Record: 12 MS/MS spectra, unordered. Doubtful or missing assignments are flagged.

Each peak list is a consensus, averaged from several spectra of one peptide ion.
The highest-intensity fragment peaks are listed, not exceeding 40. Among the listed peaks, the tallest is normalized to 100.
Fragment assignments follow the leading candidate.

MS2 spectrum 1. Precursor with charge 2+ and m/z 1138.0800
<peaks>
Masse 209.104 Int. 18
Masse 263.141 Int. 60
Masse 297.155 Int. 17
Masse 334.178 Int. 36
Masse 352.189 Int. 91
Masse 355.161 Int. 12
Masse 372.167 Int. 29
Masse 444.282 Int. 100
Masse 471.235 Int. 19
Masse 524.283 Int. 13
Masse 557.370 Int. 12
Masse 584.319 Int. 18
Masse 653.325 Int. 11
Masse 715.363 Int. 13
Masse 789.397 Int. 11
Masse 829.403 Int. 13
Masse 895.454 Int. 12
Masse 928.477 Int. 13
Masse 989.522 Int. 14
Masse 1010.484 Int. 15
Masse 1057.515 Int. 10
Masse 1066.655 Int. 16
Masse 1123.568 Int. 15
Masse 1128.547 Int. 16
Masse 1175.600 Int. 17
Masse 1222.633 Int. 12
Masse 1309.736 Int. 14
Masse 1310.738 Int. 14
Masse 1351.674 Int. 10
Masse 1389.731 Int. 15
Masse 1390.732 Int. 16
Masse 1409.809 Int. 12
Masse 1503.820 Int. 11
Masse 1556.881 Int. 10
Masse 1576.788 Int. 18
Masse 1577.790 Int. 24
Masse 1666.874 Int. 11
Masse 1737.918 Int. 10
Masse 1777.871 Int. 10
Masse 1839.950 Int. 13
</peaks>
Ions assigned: 444.282: y4 | 557.370: y5 | 1066.655: y10 | 1310.738: y12 | 1409.809: y13 | 1556.881: y14
Proposed peptide: IN(deam)TQC(cam)TFVEN(deam)PLDALIPSLK
Reliability: 0.90
Modifications: deamidation on N2, carbamidomethylation on C5 and deamidation on N10
Protein: Histidine-binding periplasmic protein (hisJ, P0AEU0)
Position in protein: 63-82
Order taken from the database: I1-T6, E9-N10, P11-L15, P17-K20

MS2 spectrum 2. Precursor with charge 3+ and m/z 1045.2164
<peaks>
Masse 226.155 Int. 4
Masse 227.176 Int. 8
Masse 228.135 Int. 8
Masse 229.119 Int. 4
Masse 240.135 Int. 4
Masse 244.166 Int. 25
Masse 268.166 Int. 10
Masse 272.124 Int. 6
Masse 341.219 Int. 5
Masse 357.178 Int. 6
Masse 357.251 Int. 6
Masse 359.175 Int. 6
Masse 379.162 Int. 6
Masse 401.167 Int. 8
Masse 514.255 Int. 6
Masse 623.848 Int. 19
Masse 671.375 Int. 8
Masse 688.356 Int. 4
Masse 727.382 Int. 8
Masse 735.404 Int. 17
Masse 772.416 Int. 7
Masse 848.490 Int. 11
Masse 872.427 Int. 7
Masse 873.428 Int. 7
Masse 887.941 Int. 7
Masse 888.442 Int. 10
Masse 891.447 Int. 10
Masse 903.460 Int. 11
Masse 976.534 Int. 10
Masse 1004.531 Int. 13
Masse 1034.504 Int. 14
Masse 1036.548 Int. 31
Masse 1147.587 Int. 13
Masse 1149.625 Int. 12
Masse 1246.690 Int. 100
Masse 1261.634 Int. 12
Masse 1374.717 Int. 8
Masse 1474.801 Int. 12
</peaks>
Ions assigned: 244.166: y2 | 357.251: y3 | 735.404: y6 | 848.490: y7 | 1036.548: y9 | 1246.690: y11 | 623.848: y11^2 | 671.375: b6 | 772.416: b7 | 903.460: b8 | 1034.504: b9 | 887.941: b16^2 | 226.155: y2-H2O | 228.135: internal-NL | 229.119: internal-VE | 268.166: internal-PLG | 357.178: internal-NLE | 379.162: internal-SQY | 888.442: b16^2 M+1
Proposed peptide: IKNSVETMMVNLEGVEIPLGMISQYLPK
Reliability: 0.90
Modifications: none
Order taken from the database: I1-E6, V10-E16, P18-L19, G20-M21, S23-Y25, P27-K28

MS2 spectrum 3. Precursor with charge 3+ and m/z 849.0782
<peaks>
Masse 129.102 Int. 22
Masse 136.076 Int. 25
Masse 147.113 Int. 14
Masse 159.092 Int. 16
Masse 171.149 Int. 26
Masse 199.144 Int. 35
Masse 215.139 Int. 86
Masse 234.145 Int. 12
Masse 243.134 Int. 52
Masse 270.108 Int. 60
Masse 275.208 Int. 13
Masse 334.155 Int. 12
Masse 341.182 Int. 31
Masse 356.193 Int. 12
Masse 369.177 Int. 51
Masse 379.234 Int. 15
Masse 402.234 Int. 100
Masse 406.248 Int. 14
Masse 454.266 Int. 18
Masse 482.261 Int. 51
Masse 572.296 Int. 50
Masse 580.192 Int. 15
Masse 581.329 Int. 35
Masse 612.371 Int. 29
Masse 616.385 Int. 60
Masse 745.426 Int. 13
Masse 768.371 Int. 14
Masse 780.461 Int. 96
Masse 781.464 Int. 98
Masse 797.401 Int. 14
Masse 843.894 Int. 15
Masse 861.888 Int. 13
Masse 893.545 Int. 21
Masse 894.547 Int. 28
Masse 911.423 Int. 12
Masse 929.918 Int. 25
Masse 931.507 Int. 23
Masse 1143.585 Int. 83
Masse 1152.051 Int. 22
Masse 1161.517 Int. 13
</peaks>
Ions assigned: 147.113: y1 | 275.208: y2 | 406.248: y3 | 616.385: y5 | 745.426: y6 | 931.507: y7 | 1143.585: y9 | 572.296: y9^2 | 861.888: y14^2 | 911.423: y15^2 | 1152.051: y20^2 | 768.371: y20^3 | 243.134: b2 | 129.102: y1-H2O | 215.139: a2 | 270.108: internal-PGD | 369.177: internal-PGDV | 482.261: internal-PGDVL | 581.329: internal-PGDVLV | 159.092: imm W
Proposed peptide: IEPGDVLVTDM(ox)TDPDWEPIMKK
Reliability: 0.90
Modifications: oxidation on M11
Protein: Phosphoenolpyruvate synthase (ppsA, P23538)
Position in protein: 386-407
Order taken from the database: I1-E2, P3-L7, T9-D13, P14-D15, P18-I19

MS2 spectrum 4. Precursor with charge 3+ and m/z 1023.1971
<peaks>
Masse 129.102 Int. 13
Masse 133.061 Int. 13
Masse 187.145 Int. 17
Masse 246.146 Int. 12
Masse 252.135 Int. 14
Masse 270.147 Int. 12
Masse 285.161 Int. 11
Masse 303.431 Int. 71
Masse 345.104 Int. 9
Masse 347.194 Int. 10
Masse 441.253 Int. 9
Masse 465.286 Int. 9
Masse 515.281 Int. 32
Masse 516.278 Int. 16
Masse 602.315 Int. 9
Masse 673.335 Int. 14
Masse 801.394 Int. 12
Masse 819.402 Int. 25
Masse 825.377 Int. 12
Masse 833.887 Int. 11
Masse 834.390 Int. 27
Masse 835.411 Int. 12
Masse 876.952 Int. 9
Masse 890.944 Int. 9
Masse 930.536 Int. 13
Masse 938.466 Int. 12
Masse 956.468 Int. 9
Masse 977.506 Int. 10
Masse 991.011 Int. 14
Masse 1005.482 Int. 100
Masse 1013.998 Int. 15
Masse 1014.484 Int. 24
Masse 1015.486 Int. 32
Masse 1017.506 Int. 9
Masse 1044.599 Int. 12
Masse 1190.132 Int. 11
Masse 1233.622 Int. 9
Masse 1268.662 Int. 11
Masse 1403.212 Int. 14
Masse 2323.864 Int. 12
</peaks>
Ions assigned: 133.061: y1 | 246.146: y2 | 347.194: y3 | 515.281: y5 | 602.315: y6 | 930.536: y9 | 465.286: b4 | 938.466: b8 | 834.390: b15^2 | 890.944: b16^2 | 956.468: b17^2 | 1190.132: b21^2 | 1233.622: b22^2 | 977.506: b9-H2O | 825.377: b15-H2O^2 | 1268.662: b23-NH3^2 | 1403.212: b26-NH3^2 | 1017.506: prec-NH3^3 | 252.135: internal-PAT-H2O | 270.147: internal-PAT | 345.104: internal-DND | 516.278: y5 M+1
Proposed peptide: IITHPNFN(deam)GNTLDNDIMLIKLSSPATLN
Reliability: 0.75
Also possible: IITHPN(deam)FNGNTLDNDIMLIKLSSPATLN 0.10
The doubt is over which residue is modified.

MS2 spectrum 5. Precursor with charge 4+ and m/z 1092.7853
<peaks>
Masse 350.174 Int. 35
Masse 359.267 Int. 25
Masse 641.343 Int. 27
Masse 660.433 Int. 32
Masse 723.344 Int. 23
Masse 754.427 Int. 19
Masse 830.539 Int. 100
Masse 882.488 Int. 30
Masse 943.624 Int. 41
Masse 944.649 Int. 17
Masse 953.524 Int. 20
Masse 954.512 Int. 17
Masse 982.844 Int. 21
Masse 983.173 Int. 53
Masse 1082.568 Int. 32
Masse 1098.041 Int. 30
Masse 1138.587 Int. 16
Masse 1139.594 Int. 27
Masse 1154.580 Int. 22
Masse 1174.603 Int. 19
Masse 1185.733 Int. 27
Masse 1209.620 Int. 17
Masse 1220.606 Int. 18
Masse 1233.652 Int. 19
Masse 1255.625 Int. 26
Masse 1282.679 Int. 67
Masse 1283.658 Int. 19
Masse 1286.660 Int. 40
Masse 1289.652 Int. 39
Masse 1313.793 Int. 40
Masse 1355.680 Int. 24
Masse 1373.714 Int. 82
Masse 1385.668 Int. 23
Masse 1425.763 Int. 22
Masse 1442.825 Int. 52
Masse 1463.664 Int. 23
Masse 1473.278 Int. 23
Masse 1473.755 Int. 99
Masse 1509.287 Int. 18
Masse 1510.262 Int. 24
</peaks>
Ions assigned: 359.267: y3 | 660.433: y6 | 830.539: y8 | 943.624: y9 | 1185.733: y11 | 1313.793: y13 | 1442.825: y14 | 641.343: b5 | 754.427: b6 | 882.488: b7 | 953.524: b8 | 1082.568: b9 | 1139.594: b10 | 1286.660: b11 | 1463.664: b26^2 | 1355.680: b12-H2O | 954.512: b8 M+1
Proposed peptide: IYQHVLQAEGFSPSDTVFFDDN(deam)ADN(deam)IEGANQLGITSILVK
Reliability: 0.90
Modifications: deamidation on N22 and deamidation on N25
Protein: Alpha-D-glucose 1-phosphate phosphatase YihX (yihX, P0A8Y3)
Position in protein: 146-185
Order taken from the database: I1-V5, S12-I26, G28-A29, N30-Q31, G33-I34, T35-I37, L38-K40

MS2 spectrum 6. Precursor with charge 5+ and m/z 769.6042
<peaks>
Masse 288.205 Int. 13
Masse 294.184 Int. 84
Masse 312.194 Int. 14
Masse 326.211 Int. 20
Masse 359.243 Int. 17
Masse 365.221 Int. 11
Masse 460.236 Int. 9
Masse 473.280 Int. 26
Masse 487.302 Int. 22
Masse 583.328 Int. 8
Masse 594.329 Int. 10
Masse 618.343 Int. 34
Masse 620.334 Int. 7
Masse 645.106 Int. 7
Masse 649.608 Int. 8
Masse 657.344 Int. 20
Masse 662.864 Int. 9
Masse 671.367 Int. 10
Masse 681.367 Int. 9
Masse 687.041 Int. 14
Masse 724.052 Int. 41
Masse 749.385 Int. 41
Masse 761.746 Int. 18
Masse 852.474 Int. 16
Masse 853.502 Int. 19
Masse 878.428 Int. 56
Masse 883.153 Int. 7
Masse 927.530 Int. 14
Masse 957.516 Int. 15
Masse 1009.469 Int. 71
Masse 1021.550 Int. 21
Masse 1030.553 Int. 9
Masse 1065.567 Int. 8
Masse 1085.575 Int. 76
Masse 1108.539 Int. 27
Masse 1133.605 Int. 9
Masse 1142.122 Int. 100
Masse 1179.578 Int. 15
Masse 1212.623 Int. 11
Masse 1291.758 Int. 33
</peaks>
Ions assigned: 288.205: y2 | 359.243: y3 | 487.302: y4 | 618.343: y5 | 749.385: y6 | 878.428: y7 | 1009.469: y8 | 1108.539: y9 | 1179.578: y10 | 957.516: b18^2 | 1021.550: b20^2 | 681.367: b20^3 | 1085.575: b21^2 | 724.052: b21^3 | 1142.122: b22^2 | 761.746: b22^3 | 594.329: b11-NH3^2 | 294.184: internal-PLT-H2O | 312.194: internal-PLT
Proposed peptide: IDLHIKDLANALDTSHGVGAQLPLTAAVMEMMQALR
Reliability: 0.90
Modifications: none
Protein: 2-hydroxy-3-oxopropionate reductase (garR, P0ABQ2)
Position in protein: 233-268
Order taken from the database: I1-V18, G19-A20, P23-A26, L35-R36

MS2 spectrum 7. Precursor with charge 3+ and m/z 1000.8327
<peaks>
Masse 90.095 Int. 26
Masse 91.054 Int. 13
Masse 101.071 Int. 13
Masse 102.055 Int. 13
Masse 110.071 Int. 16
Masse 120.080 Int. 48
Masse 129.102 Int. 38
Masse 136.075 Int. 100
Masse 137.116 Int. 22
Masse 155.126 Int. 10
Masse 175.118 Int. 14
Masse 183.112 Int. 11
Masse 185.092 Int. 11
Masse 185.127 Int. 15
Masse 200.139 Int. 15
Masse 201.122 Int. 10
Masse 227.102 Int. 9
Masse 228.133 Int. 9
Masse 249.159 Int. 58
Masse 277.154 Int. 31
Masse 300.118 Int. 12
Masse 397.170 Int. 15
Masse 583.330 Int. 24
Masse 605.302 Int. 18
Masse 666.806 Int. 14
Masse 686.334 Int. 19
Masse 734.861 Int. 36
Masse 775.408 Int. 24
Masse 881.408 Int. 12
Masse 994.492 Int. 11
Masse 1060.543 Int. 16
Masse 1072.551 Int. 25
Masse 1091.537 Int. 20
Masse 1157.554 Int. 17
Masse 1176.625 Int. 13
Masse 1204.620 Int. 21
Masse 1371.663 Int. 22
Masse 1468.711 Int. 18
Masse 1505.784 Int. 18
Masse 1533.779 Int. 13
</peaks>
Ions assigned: 175.118: y1 | 605.302: y5 | 775.408: y7 | 1060.543: y10 | 200.139: b2 | 183.112: b2-NH3 | 101.071: imm Q | 102.055: imm E | 120.080: imm F | 136.075: imm Y
Proposed peptide: KAEQYLLEN(deam)ETTKN(deam)YLGIDGIPEFGR
Reliability: 0.60

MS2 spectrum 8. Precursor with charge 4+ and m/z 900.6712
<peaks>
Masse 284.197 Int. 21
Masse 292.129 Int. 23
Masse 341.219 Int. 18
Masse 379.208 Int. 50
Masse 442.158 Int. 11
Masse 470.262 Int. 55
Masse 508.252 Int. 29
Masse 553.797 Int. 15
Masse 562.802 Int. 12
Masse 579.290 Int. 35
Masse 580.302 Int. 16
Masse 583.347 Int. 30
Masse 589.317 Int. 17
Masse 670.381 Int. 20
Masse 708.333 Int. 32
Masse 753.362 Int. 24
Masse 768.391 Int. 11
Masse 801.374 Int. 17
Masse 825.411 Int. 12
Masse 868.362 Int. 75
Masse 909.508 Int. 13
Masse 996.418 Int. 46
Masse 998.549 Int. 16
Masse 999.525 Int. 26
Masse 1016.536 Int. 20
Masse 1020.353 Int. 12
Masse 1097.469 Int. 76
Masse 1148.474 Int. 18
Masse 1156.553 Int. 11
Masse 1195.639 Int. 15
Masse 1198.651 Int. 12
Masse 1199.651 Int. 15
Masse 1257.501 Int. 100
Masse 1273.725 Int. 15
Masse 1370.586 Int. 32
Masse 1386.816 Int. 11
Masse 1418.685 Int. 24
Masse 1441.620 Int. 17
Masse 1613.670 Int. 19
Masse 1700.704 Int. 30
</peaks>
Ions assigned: 379.208: y3 | 508.252: y4 | 579.290: y5 | 708.333: y6 | 868.362: y7 | 996.418: y8 | 1097.469: y9 | 1257.501: y10 | 1370.586: y11 | 1441.620: y12 | 1613.670: y14 | 1700.704: y15 | 341.219: b3 | 470.262: b4 | 583.347: b5 | 670.381: b6 | 909.508: b9 | 292.129: internal-YQ | 580.302: y5 M+1
Proposed peptide: IINEISPAAN(deam)TALEGLYQSGDALC(cam)TQC(cam)EAEGFR
Reliability: 0.90
Also possible: IINEISPAANTALEGLYQ(deam)SGDALC(cam)TQC(cam)EAEGFR 0.10
The doubt is over which residue is modified.
Modifications: deamidation on N10, carbamidomethylation on C24 and carbamidomethylation on C27
Protein: Aminopeptidase N (pepN, P04825)
Position in protein: 94-126
Order taken from the database: I1-N3, P7-A9, N10-Q18, G20-D21, G31-R33

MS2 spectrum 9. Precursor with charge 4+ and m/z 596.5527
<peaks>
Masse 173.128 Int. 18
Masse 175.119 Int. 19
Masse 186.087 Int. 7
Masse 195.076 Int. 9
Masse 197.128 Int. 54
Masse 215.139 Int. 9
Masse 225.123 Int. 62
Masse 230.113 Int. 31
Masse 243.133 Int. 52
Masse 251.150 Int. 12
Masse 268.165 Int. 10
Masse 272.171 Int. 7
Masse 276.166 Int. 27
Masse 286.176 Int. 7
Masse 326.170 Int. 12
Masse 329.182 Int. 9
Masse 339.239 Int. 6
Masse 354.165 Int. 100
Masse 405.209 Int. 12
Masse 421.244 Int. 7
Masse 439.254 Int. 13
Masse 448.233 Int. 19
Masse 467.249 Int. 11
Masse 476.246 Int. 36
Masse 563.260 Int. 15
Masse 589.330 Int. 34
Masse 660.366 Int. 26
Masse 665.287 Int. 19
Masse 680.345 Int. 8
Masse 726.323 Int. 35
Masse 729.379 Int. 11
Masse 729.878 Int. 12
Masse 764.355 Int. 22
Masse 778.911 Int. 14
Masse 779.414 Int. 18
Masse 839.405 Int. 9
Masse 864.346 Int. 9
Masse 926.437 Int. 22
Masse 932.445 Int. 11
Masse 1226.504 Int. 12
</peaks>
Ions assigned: 175.119: y1 | 276.166: y2 | 405.209: y3 | 476.246: y4 | 589.330: y5 | 660.366: y6 | 286.176: b3 | 230.113: y4-NH3^2 | 268.165: b3-H2O
Proposed peptide: IATVTNFPHGNDDIDIALAETR
Reliability: 0.90
Modifications: none
Protein: Deoxyribose-phosphate aldolase (deoC, P0A6L0)
Position in protein: 70-91
Order taken from the database: I1-T3, V4-I16

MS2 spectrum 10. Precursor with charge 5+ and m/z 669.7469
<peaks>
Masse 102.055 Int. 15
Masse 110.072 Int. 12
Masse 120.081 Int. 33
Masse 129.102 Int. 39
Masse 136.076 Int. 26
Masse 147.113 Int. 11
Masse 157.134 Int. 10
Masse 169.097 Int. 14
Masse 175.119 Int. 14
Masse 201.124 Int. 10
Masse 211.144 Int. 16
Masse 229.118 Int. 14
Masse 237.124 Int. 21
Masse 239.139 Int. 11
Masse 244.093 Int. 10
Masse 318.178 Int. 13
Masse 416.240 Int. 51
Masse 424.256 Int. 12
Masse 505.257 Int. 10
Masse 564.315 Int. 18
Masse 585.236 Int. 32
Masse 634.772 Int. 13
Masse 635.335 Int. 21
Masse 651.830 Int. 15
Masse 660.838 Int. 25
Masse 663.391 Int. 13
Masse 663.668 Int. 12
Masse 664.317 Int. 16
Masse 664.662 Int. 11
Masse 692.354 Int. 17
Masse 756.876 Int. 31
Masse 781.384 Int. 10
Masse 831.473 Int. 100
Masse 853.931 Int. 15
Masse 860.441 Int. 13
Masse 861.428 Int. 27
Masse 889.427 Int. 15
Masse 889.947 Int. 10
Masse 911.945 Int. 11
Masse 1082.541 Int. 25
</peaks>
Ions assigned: 147.113: y1 | 318.178: y3 | 564.315: y5 | 831.473: y8 | 416.240: y8^2 | 860.441: y16^2 | 635.335: b12^2 | 692.354: b13^2 | 756.876: b14^2 | 129.102: y1-H2O | 169.097: internal-PA | 201.124: internal-ID-CO | 229.118: internal-ID | 244.093: internal-NE | 102.055: imm E | 110.072: imm H | 120.081: imm F
Proposed peptide: IKHTAIDGGTFQNEITDRNVM(ox)GVPAVFVNGK
Reliability: 0.90
Modifications: oxidation on M21
Protein: Alkyl hydroperoxide reductase subunit F (ahpF, P35340)
Position in protein: 149-179
Order taken from the database: I1-Q12, T16-V23, P24-V26, F27-V28, N29-G30

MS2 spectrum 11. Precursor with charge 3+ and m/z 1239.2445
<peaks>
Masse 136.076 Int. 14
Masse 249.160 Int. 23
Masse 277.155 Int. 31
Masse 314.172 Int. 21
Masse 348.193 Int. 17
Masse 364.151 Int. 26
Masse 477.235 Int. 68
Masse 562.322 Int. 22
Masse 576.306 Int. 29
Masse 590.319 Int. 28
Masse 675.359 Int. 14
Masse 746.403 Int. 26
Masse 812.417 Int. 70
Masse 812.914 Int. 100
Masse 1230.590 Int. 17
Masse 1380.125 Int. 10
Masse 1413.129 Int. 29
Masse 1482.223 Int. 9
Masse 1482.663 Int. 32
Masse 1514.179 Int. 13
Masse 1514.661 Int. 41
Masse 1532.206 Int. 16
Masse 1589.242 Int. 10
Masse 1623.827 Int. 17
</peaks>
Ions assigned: 675.359: y6 | 1623.827: y17 | 812.417: y17^2 | 1514.179: y30^2 | 277.155: b2 | 348.193: b3 | 477.235: b4 | 590.319: b5 | 746.403: b7 | 249.160: a2 | 562.322: a5 | 314.172: internal-AEL | 364.151: internal-YAE | 136.076: imm Y | 812.914: y17^2 M+1 | 1514.661: y30^2 M+1
Proposed peptide: IYAELVGFGM(ox)SSDAYHM(ox)TSPPENGAGAALAMANALR
Reliability: 0.60

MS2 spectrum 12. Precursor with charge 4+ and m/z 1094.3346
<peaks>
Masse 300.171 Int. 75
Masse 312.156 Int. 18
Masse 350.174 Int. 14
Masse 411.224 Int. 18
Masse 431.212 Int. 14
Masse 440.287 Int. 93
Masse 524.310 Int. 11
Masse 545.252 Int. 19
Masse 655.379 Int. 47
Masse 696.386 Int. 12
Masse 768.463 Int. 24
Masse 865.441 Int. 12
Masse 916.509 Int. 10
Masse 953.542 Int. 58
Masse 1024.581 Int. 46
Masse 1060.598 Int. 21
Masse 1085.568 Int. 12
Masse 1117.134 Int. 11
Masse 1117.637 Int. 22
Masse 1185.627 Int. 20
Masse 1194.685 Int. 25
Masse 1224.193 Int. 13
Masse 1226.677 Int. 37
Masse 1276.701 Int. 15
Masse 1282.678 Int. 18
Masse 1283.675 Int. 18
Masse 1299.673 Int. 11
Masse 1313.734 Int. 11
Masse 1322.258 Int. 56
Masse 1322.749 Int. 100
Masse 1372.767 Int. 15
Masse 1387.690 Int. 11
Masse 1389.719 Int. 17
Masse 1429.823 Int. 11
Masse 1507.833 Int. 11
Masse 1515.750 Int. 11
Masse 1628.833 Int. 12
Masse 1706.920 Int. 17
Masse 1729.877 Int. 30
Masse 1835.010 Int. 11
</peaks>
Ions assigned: 440.287: y4 | 655.379: y7 | 768.463: y8 | 953.542: y10 | 1024.581: y11 | 1194.685: y13 | 1322.749: y14 | 1507.833: y16 | 1706.920: y18 | 1835.010: y19 | 1060.598: y22^2 | 1117.134: y23^2 | 1224.193: y25^2 | 1322.258: y27^2 | 1372.767: y28^2 | 300.171: b2 | 431.212: b3 | 545.252: b4 | 524.310: y5-NH3 | 1313.734: y27-NH3^2 | 312.156: internal-PVD | 411.224: internal-PVDV | 1117.637: y23^2 M+1
Proposed peptide: IWMNPN(deam)ELN(deam)KFQLTPVDVITAIKAQNAQVAAGQLGGTPPVK
Reliability: 0.70
Also possible: IWMN(deam)PN(deam)ELNKFQLTPVDVITAIKAQNAQVAAGQLGGTPPVK 0.10; IWMN(deam)PNELN(deam)KFQLTPVDVITAIKAQNAQVAAGQLGGTPPVK 0.10
The doubt is over which residue is modified.
Protein: Multidrug efflux pump subunit AcrB (acrB, P31224)
Position in protein: 186-226

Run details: This one is from Escherichia coli. Peptide fragmentation: HCD.